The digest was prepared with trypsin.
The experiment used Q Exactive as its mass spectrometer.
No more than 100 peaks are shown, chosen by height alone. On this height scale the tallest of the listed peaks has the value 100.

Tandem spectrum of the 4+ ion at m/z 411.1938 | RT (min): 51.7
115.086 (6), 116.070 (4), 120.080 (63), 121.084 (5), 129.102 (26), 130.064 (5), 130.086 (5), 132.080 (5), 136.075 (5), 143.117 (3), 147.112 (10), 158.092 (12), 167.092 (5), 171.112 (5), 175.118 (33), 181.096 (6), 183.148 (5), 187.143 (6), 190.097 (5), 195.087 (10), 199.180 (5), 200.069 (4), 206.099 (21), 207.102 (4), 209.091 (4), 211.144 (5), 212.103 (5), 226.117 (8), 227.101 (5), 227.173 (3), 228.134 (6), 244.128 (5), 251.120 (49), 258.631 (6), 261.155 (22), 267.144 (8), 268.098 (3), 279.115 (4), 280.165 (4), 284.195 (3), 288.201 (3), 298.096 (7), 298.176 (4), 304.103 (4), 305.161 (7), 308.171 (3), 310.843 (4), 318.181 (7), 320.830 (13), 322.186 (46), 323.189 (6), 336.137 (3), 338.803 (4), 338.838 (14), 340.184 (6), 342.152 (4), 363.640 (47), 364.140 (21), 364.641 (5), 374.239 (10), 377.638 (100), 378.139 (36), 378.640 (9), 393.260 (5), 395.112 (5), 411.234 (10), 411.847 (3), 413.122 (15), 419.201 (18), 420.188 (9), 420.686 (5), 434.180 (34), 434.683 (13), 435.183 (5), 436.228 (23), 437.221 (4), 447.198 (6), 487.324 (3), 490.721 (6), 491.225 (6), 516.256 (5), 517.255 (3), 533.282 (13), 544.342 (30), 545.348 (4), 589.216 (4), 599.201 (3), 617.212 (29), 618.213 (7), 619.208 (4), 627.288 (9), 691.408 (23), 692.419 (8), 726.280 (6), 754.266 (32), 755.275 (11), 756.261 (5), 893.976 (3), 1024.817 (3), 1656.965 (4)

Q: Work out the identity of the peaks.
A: 120.080 immonium F; 121.084 immonium F isotope; 158.092 y1-NH3; 167.092 int. GH-CO; 175.118 y1; 195.087 int. GH; 199.180 int. II-CO; 209.091 int. EP-H2O; 212.103 int. PN; 227.101 int. EP; 227.173 int. II; 258.631 y4-NH3^2+; 267.144 y4^2+; 298.096 b2; 305.161 y2-NH3; 308.171 int. GHI; 322.186 y2; 323.189 y2 isotope; 340.184 int. IEP; 342.152 int. FGH; 377.638 b6^2+; 378.139 b6^2+ isotope; 378.640 b6^2+ 2nd isotope; 395.112 b3-H2O; 413.122 b3; 419.201 y3-NH3; 434.180 b7^2+; 434.683 b7^2+ isotope; 435.183 b7^2+ 2nd isotope; 436.228 y3; 490.721 b8^2+; 491.225 b8^2+ isotope; 516.256 y4-NH3; 517.255 y4-NH3 isotope; 533.282 y4; 589.216 a5; 599.201 b5-H2O; 617.212 b5; 618.213 b5 isotope; 754.266 b6; 755.275 b6 isotope

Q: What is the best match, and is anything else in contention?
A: HC(cam)DFGHIIEPNFR [secure, 99%]
Likely interfering peptide: MFGLLNK (2+, m/z 411.73): 147.112 y1; 261.155 y2; 279.115 b2; 336.137 b3; 374.239 y3; 487.324 y4; 544.342 y5; 691.408 y6